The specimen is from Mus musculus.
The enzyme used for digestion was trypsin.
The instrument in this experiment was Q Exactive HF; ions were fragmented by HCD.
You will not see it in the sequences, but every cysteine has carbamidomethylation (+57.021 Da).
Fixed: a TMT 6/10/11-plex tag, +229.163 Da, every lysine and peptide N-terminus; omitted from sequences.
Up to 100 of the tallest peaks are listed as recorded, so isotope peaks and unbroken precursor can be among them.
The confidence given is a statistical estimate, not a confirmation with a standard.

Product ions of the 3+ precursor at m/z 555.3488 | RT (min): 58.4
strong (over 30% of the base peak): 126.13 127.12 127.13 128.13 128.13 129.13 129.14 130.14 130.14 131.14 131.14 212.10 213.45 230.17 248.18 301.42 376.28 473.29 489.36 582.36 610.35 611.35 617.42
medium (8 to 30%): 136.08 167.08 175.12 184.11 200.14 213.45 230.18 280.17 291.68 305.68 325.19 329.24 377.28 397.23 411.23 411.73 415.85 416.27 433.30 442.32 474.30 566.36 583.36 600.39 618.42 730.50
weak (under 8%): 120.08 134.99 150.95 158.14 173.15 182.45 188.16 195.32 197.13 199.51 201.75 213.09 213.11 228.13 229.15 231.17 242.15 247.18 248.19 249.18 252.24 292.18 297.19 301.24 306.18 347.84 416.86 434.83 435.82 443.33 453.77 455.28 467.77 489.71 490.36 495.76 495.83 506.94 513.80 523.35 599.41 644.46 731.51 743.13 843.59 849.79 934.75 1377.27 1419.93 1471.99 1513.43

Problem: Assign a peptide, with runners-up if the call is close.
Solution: VSGHPNIIQLK, 99%

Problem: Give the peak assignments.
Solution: 128.13 tag reporter, 230.17 tag ion, 126.13 tag reporter, 129.14 tag reporter, 376.28 y1, 610.35 b4, 130.14 tag reporter, 127.12 tag reporter, 473.29 b3, 131.14 tag reporter, 129.13 tag reporter, 131.14 tag reporter, 128.13 tag reporter, 582.36 a4, 489.36 y2, 127.13 tag reporter, 130.14 tag reporter, 617.42 y3, 611.35 b4 iso1, 583.36 a4 iso1, 329.24 b1, 474.30 b3 iso1, 730.50 y4, 377.28 y1 iso1, 600.39 y3-NH3, 411.73 b6++ iso1, 411.23 b6++, 416.27 b2, 325.19 int. PNI, 618.42 y3 iso1, 305.68 b4++, 301.24 a1, 731.51 y4 iso1, 490.36 y2 iso1, 231.17 tag ion iso1, 599.41 y3-H2O, 843.59 y5, 455.28 b3-H2O, 467.77 b7++, 306.18 b4++ iso1

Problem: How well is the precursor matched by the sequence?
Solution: The computed m/z is 555.3468; the error is therefore +3.5 ppm.

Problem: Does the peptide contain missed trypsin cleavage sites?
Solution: No site was missed.